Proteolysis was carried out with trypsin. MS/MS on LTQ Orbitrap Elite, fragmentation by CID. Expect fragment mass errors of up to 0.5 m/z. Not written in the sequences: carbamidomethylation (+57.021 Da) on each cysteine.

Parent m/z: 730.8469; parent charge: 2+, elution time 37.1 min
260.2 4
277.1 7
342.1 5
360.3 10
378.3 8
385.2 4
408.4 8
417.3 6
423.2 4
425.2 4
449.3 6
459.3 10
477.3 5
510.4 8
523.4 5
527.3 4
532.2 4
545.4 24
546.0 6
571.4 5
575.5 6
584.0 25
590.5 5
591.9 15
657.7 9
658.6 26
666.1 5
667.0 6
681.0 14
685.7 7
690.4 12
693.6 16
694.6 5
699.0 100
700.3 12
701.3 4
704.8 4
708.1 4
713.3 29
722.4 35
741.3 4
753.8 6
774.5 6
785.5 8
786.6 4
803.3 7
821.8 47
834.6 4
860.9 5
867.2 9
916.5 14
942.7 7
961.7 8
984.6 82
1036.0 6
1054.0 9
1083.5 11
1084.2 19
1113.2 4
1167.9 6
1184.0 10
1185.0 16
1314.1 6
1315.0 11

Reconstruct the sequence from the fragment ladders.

Precursor m/z = 730.8469, charge = 2+, neutral mass = 1459.679 Da.

y series | from C-terminus | start H2O + H+ (19.018):
y? 408.4: +389.4 = residues not identified by this step
y? 545.4: +137.0 = H
y? 658.6: +113.2 = L/I
y? 821.8: +163.2 = Y
y? 984.6: +162.8 = Y
y? 1083.5: +98.9 = V
y? 1185.0: +101.5 = T
Gap from the last y ion to MH+: 275.7 = a mass that would fit E + F, or E + M(+15.99), or L/I + Y

Starting from a proton (1.007), the b series reads from the N-terminus:
b2 277.1: +276.1 = a mass that would fit E + F, or E + M(+15.99), or L/I + Y
b3 378.3: +101.2 = T
b4 477.3: +99.0 = V
b? 916.5: +439.2 = residues not identified by this step
b? 1315.0: +398.5 = residues not identified by this step
What remains between the final b ion and the whole peptide (MH+, less water)? 127.7 = K/Q

Across the two ladders, b 1315.0 to the complement of y 408.4: 261.7 = a mass that would fit D + F, or D + M(+15.99), or M + M, or V + Y

These steps get as far as [276.1]TVYYLH[261.7](K/Q), leaving the gaps open. Each L may be isoleucine.

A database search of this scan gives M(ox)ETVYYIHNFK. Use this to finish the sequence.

276.1: M(ox)E, 276.078 by calculation
261.7: NF, 261.111 by calculation
Peptide mass: 1459.681 Da (calculated).

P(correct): 0.99
Fragment assignments: b2 at 277.1, b3-18 at 360.3, b3 at 378.3, y3 at 408.4, a4 at 449.3, b4-18 at 459.3, b4 at 477.3, y4 at 545.4, y9-18^2 at 584.0, y10^2 at 657.7, y5 at 658.6, b6-18 at 785.5, b6-18 13C at 786.6, y6 at 821.8, b7 at 916.5, y7 at 984.6, y8 at 1083.5, y9 at 1185.0, b10 at 1315.0